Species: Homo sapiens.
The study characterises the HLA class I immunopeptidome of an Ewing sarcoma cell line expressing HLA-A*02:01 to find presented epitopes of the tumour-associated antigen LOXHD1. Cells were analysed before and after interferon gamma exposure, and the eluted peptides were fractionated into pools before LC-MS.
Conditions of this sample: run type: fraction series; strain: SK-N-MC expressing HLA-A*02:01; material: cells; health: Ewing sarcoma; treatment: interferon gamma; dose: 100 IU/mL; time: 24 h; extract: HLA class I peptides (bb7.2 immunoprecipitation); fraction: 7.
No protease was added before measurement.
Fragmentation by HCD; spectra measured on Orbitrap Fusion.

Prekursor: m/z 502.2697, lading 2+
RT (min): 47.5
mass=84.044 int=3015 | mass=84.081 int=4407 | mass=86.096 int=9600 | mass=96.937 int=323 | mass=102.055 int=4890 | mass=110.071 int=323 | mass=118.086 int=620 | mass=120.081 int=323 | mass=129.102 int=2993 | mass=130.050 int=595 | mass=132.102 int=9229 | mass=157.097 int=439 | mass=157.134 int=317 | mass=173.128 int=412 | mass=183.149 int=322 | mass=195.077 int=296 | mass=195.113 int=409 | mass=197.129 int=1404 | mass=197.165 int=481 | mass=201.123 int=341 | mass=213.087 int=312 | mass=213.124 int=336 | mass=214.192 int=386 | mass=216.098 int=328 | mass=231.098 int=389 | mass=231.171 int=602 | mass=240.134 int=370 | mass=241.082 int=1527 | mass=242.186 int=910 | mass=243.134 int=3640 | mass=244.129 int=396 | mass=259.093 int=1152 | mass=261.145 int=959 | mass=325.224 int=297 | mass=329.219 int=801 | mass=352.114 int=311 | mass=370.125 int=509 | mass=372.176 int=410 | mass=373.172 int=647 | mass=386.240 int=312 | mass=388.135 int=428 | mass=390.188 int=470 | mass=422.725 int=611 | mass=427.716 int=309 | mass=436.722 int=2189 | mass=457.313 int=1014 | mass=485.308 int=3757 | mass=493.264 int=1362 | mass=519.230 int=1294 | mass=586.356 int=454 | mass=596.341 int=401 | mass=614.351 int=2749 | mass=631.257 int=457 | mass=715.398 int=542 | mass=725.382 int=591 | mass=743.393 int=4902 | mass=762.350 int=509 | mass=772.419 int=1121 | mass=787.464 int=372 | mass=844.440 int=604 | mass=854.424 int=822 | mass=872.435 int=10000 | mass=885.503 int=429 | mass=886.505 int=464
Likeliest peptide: KLSGVEEEL
Match confidence: high
Molecular formula: C43H74N10O17
Intensity explained: 87%
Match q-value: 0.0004
Protein: Spindle assembly abnormal protein 6 homolog (SASS6, Q6UVJ0)
Position in protein: 281-289
Taxon: Homo sapiens
Measured neutral mass: 1002.525 Da
Identified fragments:
mass=84.044 int=3015 ann=imm(E-H2O) | mass=84.081 int=4407 ann=imm(K-NH3) | mass=86.096 int=9600 ann=imm(L/I) | mass=96.937 int=323 ann=unknown | mass=102.055 int=4890 ann=imm(E) | mass=110.071 int=323 ann=unknown | mass=118.086 int=620 ann=unknown | mass=120.081 int=323 ann=unknown | mass=129.102 int=2993 ann=int. GV-CO | mass=130.050 int=595 ann=unknown | mass=132.102 int=9229 ann=y1 | mass=157.097 int=439 ann=int. GV | mass=157.134 int=317 ann=unknown | mass=173.128 int=412 ann=int. LS-CO | mass=183.149 int=322 ann=unknown | mass=195.077 int=296 ann=unknown | mass=195.113 int=409 ann=unknown | mass=197.129 int=1404 ann=unknown | mass=197.165 int=481 ann=unknown | mass=201.123 int=341 ann=int. LS | mass=213.087 int=312 ann=unknown | mass=213.124 int=336 ann=unknown | mass=214.192 int=386 ann=a2 | mass=216.098 int=328 ann=unknown | mass=231.098 int=389 ann=int. EE-CO | mass=231.171 int=602 ann=unknown | mass=240.134 int=370 ann=unknown | mass=241.082 int=1527 ann=int. EE-H2O | mass=242.186 int=910 ann=b2 | mass=243.134 int=3640 ann=y2-H2O | mass=244.129 int=396 ann=int. SGV | mass=259.093 int=1152 ann=int. EE | mass=261.145 int=959 ann=y2 | mass=325.224 int=297 ann=unknown | mass=329.219 int=801 ann=b3 | mass=352.114 int=311 ann=unknown | mass=370.125 int=509 ann=int. EEE-H2O | mass=372.176 int=410 ann=y3-H2O | mass=373.172 int=647 ann=int. SGVE | mass=386.240 int=312 ann=b4 | mass=388.135 int=428 ann=int. EEE | mass=390.188 int=470 ann=y3 | mass=422.725 int=611 ann=unknown | mass=427.716 int=309 ann=b8-H2O++ | mass=436.722 int=2189 ann=b8++ | mass=457.313 int=1014 ann=a5 | mass=485.308 int=3757 ann=b5 | mass=493.264 int=1362 ann=parent-H2O++ | mass=519.230 int=1294 ann=y4 | mass=586.356 int=454 ann=a6 | mass=596.341 int=401 ann=b6-H2O | mass=614.351 int=2749 ann=b6 | mass=631.257 int=457 ann=unknown | mass=715.398 int=542 ann=a7 | mass=725.382 int=591 ann=b7-H2O | mass=743.393 int=4902 ann=b7 | mass=762.350 int=509 ann=y7 | mass=772.419 int=1121 ann=unknown | mass=787.464 int=372 ann=unknown | mass=844.440 int=604 ann=a8 | mass=854.424 int=822 ann=b8-H2O | mass=872.435 int=10000 ann=b8 | mass=885.503 int=429 ann=unknown | mass=886.505 int=464 ann=unknown